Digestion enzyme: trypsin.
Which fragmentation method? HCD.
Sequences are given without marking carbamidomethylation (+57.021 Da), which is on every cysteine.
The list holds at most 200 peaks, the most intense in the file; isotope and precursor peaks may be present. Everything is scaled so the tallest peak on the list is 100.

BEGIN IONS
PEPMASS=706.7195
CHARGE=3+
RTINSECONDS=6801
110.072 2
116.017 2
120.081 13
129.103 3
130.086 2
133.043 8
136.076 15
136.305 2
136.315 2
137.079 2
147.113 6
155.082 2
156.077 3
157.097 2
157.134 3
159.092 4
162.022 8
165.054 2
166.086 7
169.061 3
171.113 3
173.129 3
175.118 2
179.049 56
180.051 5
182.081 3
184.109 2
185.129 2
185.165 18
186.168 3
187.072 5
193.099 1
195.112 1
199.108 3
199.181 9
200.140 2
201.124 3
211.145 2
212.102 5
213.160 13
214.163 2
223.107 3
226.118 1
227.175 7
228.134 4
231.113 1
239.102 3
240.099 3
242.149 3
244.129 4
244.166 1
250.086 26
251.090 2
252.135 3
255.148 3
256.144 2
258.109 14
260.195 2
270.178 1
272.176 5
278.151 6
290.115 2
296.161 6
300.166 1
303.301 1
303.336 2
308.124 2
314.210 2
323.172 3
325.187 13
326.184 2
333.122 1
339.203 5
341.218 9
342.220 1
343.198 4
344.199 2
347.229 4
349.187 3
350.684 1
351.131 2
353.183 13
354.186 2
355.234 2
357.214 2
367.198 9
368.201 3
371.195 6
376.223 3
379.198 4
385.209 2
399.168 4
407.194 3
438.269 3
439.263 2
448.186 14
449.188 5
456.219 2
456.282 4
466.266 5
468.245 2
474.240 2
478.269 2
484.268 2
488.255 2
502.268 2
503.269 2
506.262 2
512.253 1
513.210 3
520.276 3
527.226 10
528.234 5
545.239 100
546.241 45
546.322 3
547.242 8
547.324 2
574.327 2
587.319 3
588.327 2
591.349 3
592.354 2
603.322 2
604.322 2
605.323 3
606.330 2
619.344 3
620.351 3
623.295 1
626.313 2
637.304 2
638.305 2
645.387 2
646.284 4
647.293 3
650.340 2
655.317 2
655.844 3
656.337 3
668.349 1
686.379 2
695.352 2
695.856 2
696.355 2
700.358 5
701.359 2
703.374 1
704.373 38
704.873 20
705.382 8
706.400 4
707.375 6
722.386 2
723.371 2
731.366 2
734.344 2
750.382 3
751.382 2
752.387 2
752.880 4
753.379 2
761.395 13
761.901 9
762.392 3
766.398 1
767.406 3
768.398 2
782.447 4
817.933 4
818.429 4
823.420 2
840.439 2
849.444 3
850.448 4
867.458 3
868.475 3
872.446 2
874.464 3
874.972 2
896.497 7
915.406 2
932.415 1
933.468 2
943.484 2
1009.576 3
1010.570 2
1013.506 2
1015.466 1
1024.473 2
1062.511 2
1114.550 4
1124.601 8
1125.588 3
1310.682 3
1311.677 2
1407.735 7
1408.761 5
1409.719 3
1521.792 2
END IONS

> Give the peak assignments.
704.373 → y12++
704.873 → y12++ isotope
258.109 → b3
761.395 → y13++
325.187 → INP internal
353.183 → b4-H2O
341.218 → LIN internal
761.901 → y13++ isotope
1124.601 → y10
1407.735 → y12
896.497 → y8
371.195 → b4
147.113 → y1
187.072 → b2
466.266 → b5-H2O
159.092 → immonium W
782.447 → y7
456.282 → a5
817.933 → y14++
818.429 → y14++ isotope
752.880 → y13-NH3++
343.198 → a4
347.229 → y3
399.168 → PWD internal
129.103 → y1-H2O
546.322 → y5
655.844 → y11++
242.149 → GAI internal
240.099 → b3-H2O
1310.682 → y11
513.210 → NPWD internal
874.464 → y15++
1009.576 → y9
438.269 → LINP internal
169.061 → b2-H2O
695.856 → y12-NH3++
110.072 → immonium H
753.379 → y13-NH3++ isotope
484.268 → b5
752.387 → y13-H2O++
645.387 → y6
874.972 → y15++ isotope
355.234 → GAIL internal
130.086 → y1-NH3
1311.677 → y11 isotope
547.324 → y5 isotope
696.355 → y12-NH3++ isotope
354.186 → b4-H2O isotope
1010.570 → y9 isotope
1521.792 → y13
695.352 → y12-H2O++
260.195 → y2
342.220 → LIN internal isotope

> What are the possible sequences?
EGAILINPWDINHVAQSIK (confidence 99%)

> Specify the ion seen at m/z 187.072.
m/z 187.072 corresponds to b2, i.e. the first 2 residues (EG), charge 1+.